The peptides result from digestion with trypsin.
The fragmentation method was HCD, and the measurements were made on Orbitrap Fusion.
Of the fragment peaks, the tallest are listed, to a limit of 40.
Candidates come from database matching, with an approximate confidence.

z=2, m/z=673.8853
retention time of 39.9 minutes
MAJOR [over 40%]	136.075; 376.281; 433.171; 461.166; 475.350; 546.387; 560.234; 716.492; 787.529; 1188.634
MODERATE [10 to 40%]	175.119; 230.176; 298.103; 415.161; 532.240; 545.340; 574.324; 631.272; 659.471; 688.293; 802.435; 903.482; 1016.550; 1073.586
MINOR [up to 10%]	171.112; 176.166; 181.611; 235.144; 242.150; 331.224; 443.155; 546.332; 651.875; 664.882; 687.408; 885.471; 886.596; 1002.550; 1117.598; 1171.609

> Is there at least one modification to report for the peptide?
Yes, modified as follows: a TMT 6/10/11-plex tag on the N-terminus.

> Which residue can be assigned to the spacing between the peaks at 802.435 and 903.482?
Observed difference: 101.047. Matching residue: threonine (T). Residue mass: 101.048.

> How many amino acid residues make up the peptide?
10 residues in total.

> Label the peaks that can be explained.
175.12: y1
331.22: b1
545.34: y5
546.33: a3
574.32: b3
664.88: parent-H2O²⁺
687.41: b4
802.44: b5
885.47: b6-H2O
903.48: b6
1002.55: b7
1016.55: y9
1073.59: b8

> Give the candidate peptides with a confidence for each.
(tmt)-TGWLDTVAVR
Certainty: 0.99

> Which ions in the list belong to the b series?
b1, b3, b4, b5, b6, b7 and b8.

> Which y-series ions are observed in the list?
y1, y5 and y9.